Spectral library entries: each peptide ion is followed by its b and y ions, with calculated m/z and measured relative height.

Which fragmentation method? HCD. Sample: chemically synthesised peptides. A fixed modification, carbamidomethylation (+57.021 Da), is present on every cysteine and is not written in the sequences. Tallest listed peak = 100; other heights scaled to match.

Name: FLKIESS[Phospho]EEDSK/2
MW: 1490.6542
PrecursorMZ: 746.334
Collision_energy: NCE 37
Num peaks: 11
147.113 38 y1
234.145 100 y2
261.160 26 b2
349.172 30 y3
389.255 11 b3
478.214 27 y4
502.339 52 b4
607.257 20 y5
616.258 8 y10^2+
631.381 21 b5
1103.414 14 y9

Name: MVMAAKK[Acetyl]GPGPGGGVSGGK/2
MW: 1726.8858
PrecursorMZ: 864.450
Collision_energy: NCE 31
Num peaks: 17
147.113 7 y1
231.116 39 b2
348.188 25 y4
362.157 26 b3
433.194 12 b4
561.299 7 y7
612.838 8 y14^2+
648.357 9 y15^2+
715.373 13 y9
749.396 48 y17^2+
802.431 30 b7
859.453 21 b8
869.448 60 y11
926.469 100 y12
1096.575 44 y13
1224.670 12 y14
1295.707 22 y15

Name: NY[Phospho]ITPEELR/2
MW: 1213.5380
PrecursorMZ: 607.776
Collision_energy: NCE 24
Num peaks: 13
175.119 8 y1
288.203 6 y2
358.080 74 b2
417.246 4 y3
471.164 40 b3
546.288 2 y4
550.755 3 y8^2+
572.212 40 b4
643.341 100 y5
744.389 65 y6
857.473 52 y7
927.350 2 b7
1100.502 6 y8